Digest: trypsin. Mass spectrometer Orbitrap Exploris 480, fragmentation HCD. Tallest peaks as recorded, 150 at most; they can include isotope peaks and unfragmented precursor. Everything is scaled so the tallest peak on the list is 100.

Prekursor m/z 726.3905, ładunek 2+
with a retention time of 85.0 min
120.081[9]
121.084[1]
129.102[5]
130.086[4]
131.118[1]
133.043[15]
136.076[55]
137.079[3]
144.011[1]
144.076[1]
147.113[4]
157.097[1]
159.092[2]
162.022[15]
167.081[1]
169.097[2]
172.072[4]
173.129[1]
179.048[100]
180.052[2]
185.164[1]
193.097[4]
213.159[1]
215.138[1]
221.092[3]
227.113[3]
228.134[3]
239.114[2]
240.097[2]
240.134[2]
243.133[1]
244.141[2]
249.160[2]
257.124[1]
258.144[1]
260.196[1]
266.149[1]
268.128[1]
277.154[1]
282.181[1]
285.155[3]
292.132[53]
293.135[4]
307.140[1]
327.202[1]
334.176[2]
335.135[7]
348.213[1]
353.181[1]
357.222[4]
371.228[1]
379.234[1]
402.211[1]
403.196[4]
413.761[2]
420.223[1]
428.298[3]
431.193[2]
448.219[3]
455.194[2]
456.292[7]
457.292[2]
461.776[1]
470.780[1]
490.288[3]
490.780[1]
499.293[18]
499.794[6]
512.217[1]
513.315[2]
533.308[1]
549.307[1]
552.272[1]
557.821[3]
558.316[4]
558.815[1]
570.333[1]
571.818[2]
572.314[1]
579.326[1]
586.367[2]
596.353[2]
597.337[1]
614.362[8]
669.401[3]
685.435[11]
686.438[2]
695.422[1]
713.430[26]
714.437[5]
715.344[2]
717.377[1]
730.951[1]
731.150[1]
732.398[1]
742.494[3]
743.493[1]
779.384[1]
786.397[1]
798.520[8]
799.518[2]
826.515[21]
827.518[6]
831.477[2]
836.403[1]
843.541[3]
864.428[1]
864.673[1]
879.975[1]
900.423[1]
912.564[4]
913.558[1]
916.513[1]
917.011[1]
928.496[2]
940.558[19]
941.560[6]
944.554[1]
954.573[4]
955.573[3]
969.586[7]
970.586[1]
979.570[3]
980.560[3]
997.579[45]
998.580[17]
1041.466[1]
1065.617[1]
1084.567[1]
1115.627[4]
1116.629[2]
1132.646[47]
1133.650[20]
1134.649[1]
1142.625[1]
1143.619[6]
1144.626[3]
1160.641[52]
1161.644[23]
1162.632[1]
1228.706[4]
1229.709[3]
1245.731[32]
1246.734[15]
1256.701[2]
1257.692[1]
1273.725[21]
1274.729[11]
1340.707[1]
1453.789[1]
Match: SRLVGTVLNGYLC[Carbamidomethyl]
ID confidence: 0.99
Could also be: n/a
Mods: carbamidomethylation on C13; Calculated monoisotopic mass: 1450.7602 Da; Mass error: +4.3 ppm; Intensity explained: 85%; Cleavages seen: 11 of 12; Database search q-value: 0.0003; Peptide ends: one end was not made by the enzyme
Ions assigned:
ion	m/z
y1+	179.048
Imm-Y	136.076
y2+	292.132
b11+	1160.641
a11+	1132.646
b10+	997.579
a12+	1245.731
b7+	713.430
b11+ M+1	1161.644
b12+	1273.725
b8+	826.515
a11+ M+1	1133.650
b9+	940.558
b10++	499.293
b10+ M+1	998.580
a12+ M+1	1246.734
Imm-C(cam)	133.043
a7+	685.435
b12+ M+1	1274.729
b6+	614.362
a8+	798.520
b4+	456.292
a10+	969.586
internal NGY	335.135
b11-NH3+	1143.619
b10++ M+1	499.794
b9+ M+1	941.560
b8+ M+1	827.518
b7+ M+1	714.437
internal VG-CO	129.102
y2+ M+1	293.135
internal GY-CO	193.097
internal NG	172.072
a9+	912.564
b3+	357.222
internal LNGY	448.219
internal LN	228.134
a4+	428.298
internal GY	221.092
internal LNG	285.155
b10-H2O++	490.288
b2-NH3+	227.113
b10-H2O+	979.570
Imm-Y M+1	137.079
b10-NH3+	980.560
b11-NH3+ M+1	1144.626
a6+	586.367
internal YL-CO	249.160
b12-NH3+	1256.701
b8++	413.761
y1+ M+1	180.052
b2+	244.141
a7+ M+1	686.438
internal GYL	334.176
b6-H2O+	596.353
b5+	513.315
internal VGT-H2O	240.134
y3+	455.194
a8+ M+1	799.518
b4+ M+1	457.292
b11-H2O++	571.818
b9++	470.780
internal LV	213.159
precursor-H2O++	717.377
internal LV-CO	185.164
a10+ M+1	970.586
internal VG	157.097
b10-NH3++	490.780
internal YL	277.154
internal VGT	258.144
b11-H2O+	1142.625
b9-H2O++	461.776
b6-NH3+	597.337
internal VLN	327.202
b7-H2O++	348.213
y4+	512.217
internal NG-CO	144.076
b7-H2O+	695.422
a11+ M+2	1134.649
internal LVGT	371.228